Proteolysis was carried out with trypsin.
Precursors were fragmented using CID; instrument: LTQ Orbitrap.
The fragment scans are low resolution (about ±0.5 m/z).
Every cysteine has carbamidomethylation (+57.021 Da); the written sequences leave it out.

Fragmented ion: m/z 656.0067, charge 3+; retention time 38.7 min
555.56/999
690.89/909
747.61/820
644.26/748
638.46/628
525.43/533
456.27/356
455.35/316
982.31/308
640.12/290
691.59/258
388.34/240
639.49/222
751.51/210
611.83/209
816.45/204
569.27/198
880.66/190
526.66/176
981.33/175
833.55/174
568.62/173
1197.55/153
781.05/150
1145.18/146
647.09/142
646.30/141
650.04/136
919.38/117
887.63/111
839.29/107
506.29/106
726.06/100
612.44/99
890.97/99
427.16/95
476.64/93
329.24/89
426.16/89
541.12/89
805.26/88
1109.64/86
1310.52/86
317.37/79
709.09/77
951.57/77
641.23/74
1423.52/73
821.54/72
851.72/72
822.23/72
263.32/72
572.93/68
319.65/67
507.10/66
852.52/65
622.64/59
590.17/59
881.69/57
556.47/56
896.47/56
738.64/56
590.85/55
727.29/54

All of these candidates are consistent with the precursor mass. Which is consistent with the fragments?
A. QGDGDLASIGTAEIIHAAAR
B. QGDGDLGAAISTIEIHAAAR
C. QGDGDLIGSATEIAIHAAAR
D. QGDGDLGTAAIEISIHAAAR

Select A (QGDGDLASIGTAEIIHAAAR).

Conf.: confident
Ions assigned: 317.37 (y3 +AAR); 388.34 (y4 +A); 525.43 (y5 +H); 263.32 (y5^2); 638.46 (y6 +I); 751.51 (y7 +I); 880.66 (y8 +E); 951.57 (y9 +A); 476.64 (y9^2); 1109.64 (y11 +GT); 555.56 (y11^2); 611.83 (y12^2 +I); 690.89 (y14^2 +AS); 747.61 (y15^2 +L); 805.26 (y16^2 +D); 833.55 (y17^2 +G); 890.97 (y18^2 +D); 919.38 (y19^2 +G); 329.24 (b7^2); 738.64 (y15-H2O^2); 456.27 (b5-NH3); 569.27 (b6-NH3); 781.05 (b16-H2O^2); 816.45 (b17-H2O^2); 887.63 (b19-H2O^2); 650.04 (precursor-H2O^3); 639.49 (y6 isotope); 881.69 (y8 isotope)